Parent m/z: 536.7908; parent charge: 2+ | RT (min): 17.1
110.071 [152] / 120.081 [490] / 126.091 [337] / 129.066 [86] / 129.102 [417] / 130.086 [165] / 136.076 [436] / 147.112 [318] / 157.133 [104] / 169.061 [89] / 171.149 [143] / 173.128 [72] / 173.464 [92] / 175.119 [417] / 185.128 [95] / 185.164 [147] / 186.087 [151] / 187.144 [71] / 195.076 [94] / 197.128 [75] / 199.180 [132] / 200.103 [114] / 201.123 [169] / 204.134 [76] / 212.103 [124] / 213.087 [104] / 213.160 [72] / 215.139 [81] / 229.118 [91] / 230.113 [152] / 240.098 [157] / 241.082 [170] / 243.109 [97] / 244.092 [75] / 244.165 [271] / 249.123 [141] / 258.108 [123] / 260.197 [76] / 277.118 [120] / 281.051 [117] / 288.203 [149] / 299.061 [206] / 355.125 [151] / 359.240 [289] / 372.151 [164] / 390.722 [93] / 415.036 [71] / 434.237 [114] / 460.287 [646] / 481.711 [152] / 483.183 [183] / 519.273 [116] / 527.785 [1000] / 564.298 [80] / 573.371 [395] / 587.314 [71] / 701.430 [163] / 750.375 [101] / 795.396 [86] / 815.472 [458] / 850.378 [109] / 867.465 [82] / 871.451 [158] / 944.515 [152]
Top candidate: QENQITAIR
P(correct): 99%
PTMs: none
Elemental formula: C44H77N15O16
Calculated monoisotopic mass: 1071.5673 Da
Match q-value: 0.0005
Neutral mass: 1071.567 Da
Order not shown by the fragments: none
Peak assignments:
  527.785 p-H2O(2+)
  460.287 y4
  815.472 y7
  175.119 y1
  573.371 y5
  359.240 y3
  483.183 b4-NH3
  241.082 b2-NH3
  372.151 b3
  701.430 y6
  240.098 b2-H2O
  944.515 y8
  230.113 a2
  355.125 b3-NH3
  288.203 y2
  258.108 b2
  157.133 internal-AI-CO
  243.109 internal-NQ
  185.128 internal-AI
  215.139 internal-IT
  197.128 internal-IT-H2O
  244.092 internal-EN
  187.144 internal-IT-CO

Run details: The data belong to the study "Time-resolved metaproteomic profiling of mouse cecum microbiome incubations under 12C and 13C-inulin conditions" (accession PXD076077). Protease used: trypsin. The instrument was Orbitrap Fusion, and the fragmentation method was HCD.